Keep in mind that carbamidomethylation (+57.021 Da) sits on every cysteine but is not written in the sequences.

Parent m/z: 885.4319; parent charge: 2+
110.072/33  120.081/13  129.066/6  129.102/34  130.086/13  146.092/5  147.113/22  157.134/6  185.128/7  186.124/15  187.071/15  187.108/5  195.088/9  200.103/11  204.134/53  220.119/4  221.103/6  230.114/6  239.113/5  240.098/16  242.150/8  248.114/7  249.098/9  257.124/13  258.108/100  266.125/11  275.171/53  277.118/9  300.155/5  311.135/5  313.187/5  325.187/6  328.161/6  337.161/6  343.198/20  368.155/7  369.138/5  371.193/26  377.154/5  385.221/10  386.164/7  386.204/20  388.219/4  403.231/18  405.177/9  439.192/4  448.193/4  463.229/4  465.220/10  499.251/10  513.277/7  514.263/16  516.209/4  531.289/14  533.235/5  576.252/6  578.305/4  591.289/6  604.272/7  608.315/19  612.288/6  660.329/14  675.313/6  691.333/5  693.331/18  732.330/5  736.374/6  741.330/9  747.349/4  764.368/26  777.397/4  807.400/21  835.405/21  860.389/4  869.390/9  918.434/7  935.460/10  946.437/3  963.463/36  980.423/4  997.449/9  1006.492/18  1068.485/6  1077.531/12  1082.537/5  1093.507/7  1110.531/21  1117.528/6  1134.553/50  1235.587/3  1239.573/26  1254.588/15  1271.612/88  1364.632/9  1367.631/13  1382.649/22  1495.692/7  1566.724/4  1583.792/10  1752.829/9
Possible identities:
* ADALQHGAAQFEQQAGK [very strong]
Formula: C75H116N24O26
Precursor mass error: -0.0 ppm
Bonds covered: 15 of 16
Precursor neutral mass: 1768.849 Da
Residues the ladder does not order: A1-D2
Matched peaks: b3 = 258.108 | y12 = 1271.612 | y3 = 275.171 | y2 = 204.134 | y11 = 1134.553 | b10 = 963.463 | y1-H2O = 129.102 | immonium H = 110.072 | b12 = 1239.573 | b4 = 371.193 | b8 = 764.368 | y13-NH3 = 1382.649 | y1 = 147.113 | b9 = 835.405 | y7 = 807.400 | b11 = 1110.531 | y4-NH3 = 386.204 | a4 = 343.198 | y9 = 1006.492 | b7 = 693.331 | y4 = 403.231 | y5-NH3 = 514.263 | b3-H2O = 240.098 | b2 = 187.071 | y12-NH3 = 1254.588 | y2-H2O = 186.124 | y5 = 531.289 | y6 = 660.329 | b13 = 1367.631 | y1-NH3 = 130.086 | QQ internal = 257.124 | immonium F = 120.081 | y10 = 1077.531 | QH internal = 266.125 | AQ internal = 200.103 | y4-H2O = 385.221 | y8 = 935.460 | b5 = 499.251 | y15 = 1583.792 | QFE internal = 405.177 | HG internal = 195.088 | FE internal = 277.118 | LQ internal = 242.150 | b11-NH3 = 1093.507 | EQQ-H2O internal = 368.155 | y8-NH3 = 918.434 | EQQ internal = 386.164 | AL internal = 185.128 | b14 = 1495.692 | y11-NH3 = 1117.528 | HGAA internal = 337.161 | a3 = 230.114 | QQA internal = 328.161 | a8 = 736.374 | AL-CO internal = 157.134 | GA internal = 129.066 | y13-H2O²⁺ = 691.333 | a11 = 1082.537 | y2-NH3 = 187.108 | ALQ internal = 313.187 | DAL internal = 300.155 | QFEQ internal = 533.235 | b15 = 1566.724 | b10-NH3 = 946.437

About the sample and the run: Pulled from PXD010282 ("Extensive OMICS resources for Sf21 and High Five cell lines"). The study's record names Spodoptera frugiperda and Trichoplusia ni. Experimental condition: strain: Sf21; material: cells; extract: tryptic peptides, high pH reversed-phase prefractionated; method: MaxQuant Andromeda peak list, HCD FTMS. Proteins were cut into peptides with trypsin. Fragments with a clear isotope pattern were recalculated as singly charged ions.